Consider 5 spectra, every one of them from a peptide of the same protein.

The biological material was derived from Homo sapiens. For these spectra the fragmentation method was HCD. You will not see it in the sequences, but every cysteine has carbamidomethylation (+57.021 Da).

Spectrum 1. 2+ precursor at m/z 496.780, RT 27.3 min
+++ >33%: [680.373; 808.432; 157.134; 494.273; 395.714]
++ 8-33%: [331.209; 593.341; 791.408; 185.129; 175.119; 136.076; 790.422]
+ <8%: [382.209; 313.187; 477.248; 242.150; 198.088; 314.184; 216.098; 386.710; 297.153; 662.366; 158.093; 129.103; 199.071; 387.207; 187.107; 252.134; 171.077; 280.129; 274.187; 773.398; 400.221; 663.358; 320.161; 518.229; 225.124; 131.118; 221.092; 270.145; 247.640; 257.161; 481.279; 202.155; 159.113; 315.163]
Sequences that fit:
  ALQSVYGVR (confidence 0.99)
Peak labels:
136.076  Y immonium
157.134  a2
158.093  y1-NH3
159.113  internal SV-CO
175.119  y1
185.129  b2
187.107  internal SV
198.088  internal QS-H2O
216.098  internal QS
221.092  internal YG
242.150  internal LQ
247.640  y4++
257.161  y2-NH3
274.187  y2
313.187  b3
314.184  y3-NH3
320.161  internal VYG
331.209  y3
382.209  b4-H2O
395.714  y7-H2O++
400.221  b4
477.248  y4-NH3
481.279  b5-H2O
494.273  y4
593.341  y5
662.366  y6-H2O
680.373  y6
790.422  y7-H2O
791.408  y7-NH3
808.432  y7

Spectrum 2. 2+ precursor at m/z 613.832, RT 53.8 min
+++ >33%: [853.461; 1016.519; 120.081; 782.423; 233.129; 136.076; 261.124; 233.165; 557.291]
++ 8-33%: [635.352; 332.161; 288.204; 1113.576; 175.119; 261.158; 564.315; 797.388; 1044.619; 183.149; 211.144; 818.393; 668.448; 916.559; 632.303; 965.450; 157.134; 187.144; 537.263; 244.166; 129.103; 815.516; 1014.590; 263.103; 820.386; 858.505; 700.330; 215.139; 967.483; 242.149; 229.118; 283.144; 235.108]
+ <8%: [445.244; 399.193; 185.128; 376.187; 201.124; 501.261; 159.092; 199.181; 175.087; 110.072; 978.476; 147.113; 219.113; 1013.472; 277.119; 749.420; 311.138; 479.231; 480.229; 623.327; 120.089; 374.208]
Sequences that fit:
  IPYAFAFELR (confidence 0.99)
Peak labels:
120.081  F immonium
136.076  Y immonium
175.119  y1
183.149  a2
211.144  b2
219.113  internal AF
233.129  internal PY-CO
235.108  internal YA
261.124  internal PY
277.119  internal FE
288.204  y2
332.161  internal PYA
374.208  b3
445.244  b4
479.231  internal PYAF
557.291  y9++
564.315  y4
635.352  y5
782.423  y6
853.461  y7
1016.519  y8
1113.576  y9

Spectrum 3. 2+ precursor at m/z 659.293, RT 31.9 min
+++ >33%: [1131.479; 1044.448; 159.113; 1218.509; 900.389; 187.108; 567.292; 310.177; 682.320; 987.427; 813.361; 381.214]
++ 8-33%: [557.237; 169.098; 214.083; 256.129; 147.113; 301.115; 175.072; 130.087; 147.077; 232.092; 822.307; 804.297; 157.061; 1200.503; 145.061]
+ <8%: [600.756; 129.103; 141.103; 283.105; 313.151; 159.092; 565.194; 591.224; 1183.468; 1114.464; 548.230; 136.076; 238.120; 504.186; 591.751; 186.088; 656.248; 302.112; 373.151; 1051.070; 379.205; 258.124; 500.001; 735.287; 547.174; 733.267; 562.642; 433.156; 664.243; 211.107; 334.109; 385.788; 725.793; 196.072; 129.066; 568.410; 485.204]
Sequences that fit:
  VSSGSSMDWAYK (confidence 0.99)
Peak labels:
129.103  y1-H2O
130.087  y1-NH3
136.076  Y immonium
145.061  internal SG
147.077  internal SS-CO
147.113  y1
157.061  internal SS-H2O
159.092  W immonium
159.113  a2
169.098  b2-H2O
175.072  internal SS
187.108  b2
214.083  internal SSG-H2O
232.092  internal SSG
256.129  b3-H2O
258.124  internal WA
302.112  internal DW
310.177  y2
313.151  b4-H2O
334.109  internal SMD
373.151  internal DWA
381.214  y3
433.156  internal MDW
557.237  y10-H2O++
567.292  y4
600.756  y11-H2O++
682.320  y5
813.361  y6
900.389  y7
987.427  y8
1044.448  y9
1131.479  y10
1200.503  y11-H2O
1218.509  y11

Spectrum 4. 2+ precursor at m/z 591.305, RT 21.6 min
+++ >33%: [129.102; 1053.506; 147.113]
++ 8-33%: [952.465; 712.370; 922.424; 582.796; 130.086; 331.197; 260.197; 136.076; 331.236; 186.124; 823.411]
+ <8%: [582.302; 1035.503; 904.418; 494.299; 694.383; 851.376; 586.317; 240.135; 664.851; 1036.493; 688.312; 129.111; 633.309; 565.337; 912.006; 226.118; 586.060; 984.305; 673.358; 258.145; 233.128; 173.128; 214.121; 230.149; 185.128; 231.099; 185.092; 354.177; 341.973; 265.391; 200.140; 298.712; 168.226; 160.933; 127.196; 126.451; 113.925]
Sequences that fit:
  KTEEEAYALK (confidence 0.99)
Peak labels:
129.102  y1-H2O
130.086  y1-NH3
136.076  Y immonium
147.113  y1
185.128  internal AL
230.149  b2
231.099  internal TE
260.197  y2
331.197  a3
331.236  y3
494.299  y4
565.337  y5
582.302  parent-H2O++
582.796  parent-NH3++
688.312  b6
694.383  y6
823.411  y7
851.376  b7
904.418  b8-H2O
922.424  b8
952.465  y8
1035.503  b9
1036.493  y9-NH3
1053.506  y9

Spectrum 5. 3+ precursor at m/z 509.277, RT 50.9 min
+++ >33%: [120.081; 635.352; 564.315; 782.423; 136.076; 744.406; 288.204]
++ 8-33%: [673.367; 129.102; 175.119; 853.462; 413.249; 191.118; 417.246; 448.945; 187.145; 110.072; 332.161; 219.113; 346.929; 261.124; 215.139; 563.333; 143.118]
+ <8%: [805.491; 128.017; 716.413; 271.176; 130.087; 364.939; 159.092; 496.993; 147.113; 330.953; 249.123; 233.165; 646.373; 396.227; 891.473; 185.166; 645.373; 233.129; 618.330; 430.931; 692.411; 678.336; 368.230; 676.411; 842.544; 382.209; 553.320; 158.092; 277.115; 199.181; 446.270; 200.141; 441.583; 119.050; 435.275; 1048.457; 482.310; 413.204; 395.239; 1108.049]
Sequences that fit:
  KNGIPYAFAFELR (confidence 0.99)
Peak labels:
120.081  F immonium
136.076  Y immonium
158.092  y1-NH3
175.119  y1
191.118  internal AF-CO
219.113  internal AF
233.129  internal PY-CO
261.124  internal PY
271.176  y2-NH3
288.204  y2
332.161  internal PYA
382.209  internal NGIP
395.239  b4-H2O
396.227  b4-NH3
413.249  b4
417.246  y3
564.315  y4
618.330  y5-NH3
635.352  y5
645.373  a6
673.367  b6
716.413  a7
744.406  b7
782.423  y6
853.462  y7
891.473  b8

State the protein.
Carboxypeptidase A6 (CPA6, Q8N4T0).

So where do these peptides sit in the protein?
KTEEEAYALK (48-57), ALQSVYGVR (357-365), VSSGSSMDWAYK (377-388), KNGIPYAFAFELR (388-400), IPYAFAFELR (391-400).

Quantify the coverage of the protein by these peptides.
They cover 10% of the protein, 43 of its 437 residues.